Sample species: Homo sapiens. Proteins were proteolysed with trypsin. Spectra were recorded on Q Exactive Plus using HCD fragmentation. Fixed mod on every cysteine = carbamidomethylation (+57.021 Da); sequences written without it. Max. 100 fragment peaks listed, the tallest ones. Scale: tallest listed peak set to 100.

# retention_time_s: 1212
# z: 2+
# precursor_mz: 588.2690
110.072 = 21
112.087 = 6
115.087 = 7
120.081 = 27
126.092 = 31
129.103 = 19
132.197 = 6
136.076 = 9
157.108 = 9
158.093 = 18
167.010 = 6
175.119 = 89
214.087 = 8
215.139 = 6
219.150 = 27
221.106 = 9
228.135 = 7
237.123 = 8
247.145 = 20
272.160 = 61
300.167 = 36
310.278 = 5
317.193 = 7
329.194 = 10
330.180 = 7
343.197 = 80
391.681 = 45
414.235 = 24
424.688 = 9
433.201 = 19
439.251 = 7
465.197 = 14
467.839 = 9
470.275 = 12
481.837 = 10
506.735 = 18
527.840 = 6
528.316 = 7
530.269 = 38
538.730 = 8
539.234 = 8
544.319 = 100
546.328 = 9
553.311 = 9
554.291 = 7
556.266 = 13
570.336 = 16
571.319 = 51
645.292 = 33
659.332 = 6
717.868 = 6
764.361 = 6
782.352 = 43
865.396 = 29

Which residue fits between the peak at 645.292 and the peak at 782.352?
The residue matching the gap of 137.060 is histidine (H), residue mass 137.059.

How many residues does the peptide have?
Peptide length = 10 residues.

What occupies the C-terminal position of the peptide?
R (arginine).

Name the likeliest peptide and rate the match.
VFM(ox)HDNSPGR
Confidence in the match: almost certain

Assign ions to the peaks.
110.072,immonium H
112.087,immonium R-NH3
120.081,immonium F
157.108,y_1-H2O
158.093,y_1-NH3
175.119,y_1
219.150,a_2
247.145,b_2
329.194,y_3
330.180,b_3-CH4SO
391.681,y_7(2+)
433.201,y_8-CH4SO(2+)
465.197,y_8(2+)
506.735,y_9-CH4SO(2+)
530.269,y_5
538.730,y_9(2+)
539.234,y_9(2+) isotope
556.266,precursor-CH4SO(2+)
645.292,y_6
782.352,y_7
865.396,y_8-CH4SO

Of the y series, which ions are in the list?
y1, y3, y5, y6, y7, y8 and y9.

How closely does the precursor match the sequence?
Since the calculated m/z is 588.2667, the error works out to +3.8 ppm.